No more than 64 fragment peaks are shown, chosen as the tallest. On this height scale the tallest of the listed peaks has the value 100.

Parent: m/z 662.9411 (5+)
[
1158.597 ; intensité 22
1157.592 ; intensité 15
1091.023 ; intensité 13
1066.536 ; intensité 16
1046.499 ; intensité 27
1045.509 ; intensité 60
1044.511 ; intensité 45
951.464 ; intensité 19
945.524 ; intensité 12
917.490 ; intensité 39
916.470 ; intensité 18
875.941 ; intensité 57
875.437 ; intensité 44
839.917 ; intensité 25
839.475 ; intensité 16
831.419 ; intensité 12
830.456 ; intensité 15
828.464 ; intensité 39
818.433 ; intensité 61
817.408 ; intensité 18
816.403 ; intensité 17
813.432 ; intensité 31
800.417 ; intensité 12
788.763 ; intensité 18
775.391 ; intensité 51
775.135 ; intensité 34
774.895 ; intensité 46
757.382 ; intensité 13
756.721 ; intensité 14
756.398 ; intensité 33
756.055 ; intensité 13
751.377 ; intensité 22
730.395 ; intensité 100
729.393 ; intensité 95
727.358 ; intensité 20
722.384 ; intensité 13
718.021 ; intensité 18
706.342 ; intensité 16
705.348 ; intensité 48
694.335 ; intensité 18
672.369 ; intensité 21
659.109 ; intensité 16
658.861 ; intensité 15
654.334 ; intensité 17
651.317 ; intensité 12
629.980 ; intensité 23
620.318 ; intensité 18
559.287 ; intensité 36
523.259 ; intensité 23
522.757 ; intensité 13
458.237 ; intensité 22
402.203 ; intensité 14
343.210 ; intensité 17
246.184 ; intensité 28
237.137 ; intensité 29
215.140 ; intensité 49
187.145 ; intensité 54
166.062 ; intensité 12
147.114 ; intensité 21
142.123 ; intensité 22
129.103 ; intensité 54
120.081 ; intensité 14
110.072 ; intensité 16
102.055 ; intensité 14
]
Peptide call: LTPDDKEFVLAWAHQAGGDKDVVITENDVK
Chance of being right: 90%
Modifications: none | Molecular formula: C147H228N38O49 | Precursor mass error: +5.2 ppm | Share of listed intensity explained: 32% | Backbone bonds with an ion: 10 of 29 | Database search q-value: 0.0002 | Protein: 2Fe-2S ferredoxin-type iron-sulfur binding domain protein (DEACI_1302, A0A8S0WPD4) | Order taken from the database: P3-V9, A11-K20, D21-V22, T25-D28
Annotation:
y(1)	147.114
y(2)	246.184
y(6)	705.348
y(7)	818.433
y(8)	917.490
y(21)^3	756.055
y(29)^3	1066.536
b(2)	215.140
b(9)	1045.509
b(9)^2	523.259
b(10)	1158.597
b(20)^3	727.358
y(1)-H2O	129.103
y(7)-H2O	800.417
a(2)	187.145
imm(E)	102.055
imm(H)	110.072
imm(F)	120.081

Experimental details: Sampled organism(s): Acididesulfobacillus acetoxydans. The digesting enzyme was trypsin. Fragmentation was carried out by HCD, with Orbitrap Exploris 480 as the instrument.